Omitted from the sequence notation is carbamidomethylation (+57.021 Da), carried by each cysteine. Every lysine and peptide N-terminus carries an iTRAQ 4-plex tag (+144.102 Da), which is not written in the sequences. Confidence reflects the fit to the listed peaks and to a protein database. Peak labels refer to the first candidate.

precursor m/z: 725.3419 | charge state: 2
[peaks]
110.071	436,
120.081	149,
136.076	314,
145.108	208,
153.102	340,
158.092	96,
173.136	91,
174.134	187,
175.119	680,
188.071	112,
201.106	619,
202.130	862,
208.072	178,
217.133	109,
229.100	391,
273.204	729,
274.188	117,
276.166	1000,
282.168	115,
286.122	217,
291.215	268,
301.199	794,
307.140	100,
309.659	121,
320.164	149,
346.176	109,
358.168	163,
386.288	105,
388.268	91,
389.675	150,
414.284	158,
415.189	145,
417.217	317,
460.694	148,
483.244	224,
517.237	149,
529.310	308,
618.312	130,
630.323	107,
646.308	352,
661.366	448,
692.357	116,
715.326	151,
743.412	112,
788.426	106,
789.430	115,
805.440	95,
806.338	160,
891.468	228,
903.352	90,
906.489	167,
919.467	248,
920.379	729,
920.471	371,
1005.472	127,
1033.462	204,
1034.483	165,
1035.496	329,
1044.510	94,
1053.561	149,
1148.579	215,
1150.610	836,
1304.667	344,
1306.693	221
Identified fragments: y3+ (320.164), y4+ (417.217), b1+ (282.168), b3+ (483.244), b4+ (646.308), b5+ (806.338), b6+ (920.379), b6++ (460.694), b7+ (1033.462), b7++ (517.237), b6-NH3+ (903.352), a4+ (618.312), a7+ (1005.472), internal PMG (286.122), H immonium (110.071), Y immonium (136.076), whole tag (145.108)
Candidates, best first:
1. HSNYCNLPMGL | confident, 99%
Modified residues: only the fixed ones; Molecular formula: C59[13C]3H96N17[15N]O18S2; Calculated monoisotopic mass: 1448.6662 Da; Precursor neutral mass: 1448.669 Da

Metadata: organism=Mus musculus. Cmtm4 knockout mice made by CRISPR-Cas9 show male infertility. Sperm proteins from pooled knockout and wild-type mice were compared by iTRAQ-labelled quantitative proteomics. Pooled sperm proteins reduced with DTT, alkylated with iodoacetamide, trypsin digested overnight, iTRAQ labelled; analysed on a Q Exactive. Sample details: material: sperm; itraq mix: Cmtm4 knockout and wild type. enzyme=trypsin. Analysis was carried out on Q Exactive.